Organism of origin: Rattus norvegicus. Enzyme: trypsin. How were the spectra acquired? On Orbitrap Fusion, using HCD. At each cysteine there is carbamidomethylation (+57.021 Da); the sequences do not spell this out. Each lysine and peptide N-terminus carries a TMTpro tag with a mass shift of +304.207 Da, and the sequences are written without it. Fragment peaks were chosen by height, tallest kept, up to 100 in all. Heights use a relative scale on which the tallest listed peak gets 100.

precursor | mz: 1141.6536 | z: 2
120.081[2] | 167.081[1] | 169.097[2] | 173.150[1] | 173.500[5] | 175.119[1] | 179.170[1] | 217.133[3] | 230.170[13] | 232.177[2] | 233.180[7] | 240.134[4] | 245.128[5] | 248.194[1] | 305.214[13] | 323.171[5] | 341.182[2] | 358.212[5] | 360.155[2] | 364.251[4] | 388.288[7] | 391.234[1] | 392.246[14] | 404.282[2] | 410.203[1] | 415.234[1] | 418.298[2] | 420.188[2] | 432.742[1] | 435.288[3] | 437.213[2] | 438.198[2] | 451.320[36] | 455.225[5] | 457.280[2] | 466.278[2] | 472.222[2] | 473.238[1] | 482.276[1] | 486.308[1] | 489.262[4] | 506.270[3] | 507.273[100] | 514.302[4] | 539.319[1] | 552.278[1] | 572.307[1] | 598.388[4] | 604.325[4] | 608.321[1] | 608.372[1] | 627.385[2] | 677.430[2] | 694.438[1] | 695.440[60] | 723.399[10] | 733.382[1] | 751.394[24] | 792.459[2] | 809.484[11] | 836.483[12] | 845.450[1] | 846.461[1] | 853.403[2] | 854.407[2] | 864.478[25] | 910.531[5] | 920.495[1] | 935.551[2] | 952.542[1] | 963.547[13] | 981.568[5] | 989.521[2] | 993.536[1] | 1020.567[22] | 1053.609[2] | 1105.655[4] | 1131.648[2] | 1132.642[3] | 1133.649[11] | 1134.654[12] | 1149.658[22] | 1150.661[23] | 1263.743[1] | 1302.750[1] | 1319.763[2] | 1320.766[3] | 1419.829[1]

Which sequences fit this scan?
* SDPFLVGIPAATNPFK - 0.99

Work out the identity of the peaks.
m/z 451.320: y1
m/z 598.388: y2
m/z 695.440: y3
m/z 809.484: y4
m/z 910.531: y5
m/z 981.568: y6
m/z 1149.658: y8
m/z 1319.763: y10
m/z 392.246: b1
m/z 507.273: b2
m/z 604.325: b3
m/z 751.394: b4
m/z 864.478: b5
m/z 963.547: b6
m/z 1020.567: b7
m/z 1133.649: b8
m/z 677.430: y3-H2O
m/z 792.459: y4-NH3
m/z 1131.648: y8-H2O
m/z 489.262: b2-H2O
m/z 733.382: b4-H2O
m/z 846.461: b5-H2O
m/z 364.251: a1
m/z 723.399: a4
m/z 836.483: a5
m/z 935.551: a6
m/z 1105.655: a8
m/z 1132.642: precursor-H2O^2
m/z 169.097: int(PA)
m/z 217.133: int(PF-CO)
m/z 240.134: int(PAA)
m/z 245.128: int(PF)
m/z 341.182: int(PAAT)
m/z 358.212: int(PFL)
m/z 360.155: int(DPF)
m/z 455.225: int(PAATN)
m/z 457.280: int(PFLV)
m/z 473.238: int(DPFL)
m/z 514.302: int(PFLVG)
m/z 552.278: int(PAATNP)
m/z 627.385: int(PFLVGI)
m/z 120.081: immonium F
m/z 305.214: intact tag
m/z 1134.654: b8+i
m/z 1150.661: y8+i
m/z 1320.766: y10+i

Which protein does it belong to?
Guanine nucleotide-binding protein subunit gamma (Gng14, D3ZVY9), residues 49 to 64.

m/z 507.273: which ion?
The ion b2 accounts for m/z 507.273: the first 2 residues (SD), charge 1+.

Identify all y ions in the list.
y1, y2, y3, y4, y5, y6, y8 and y10.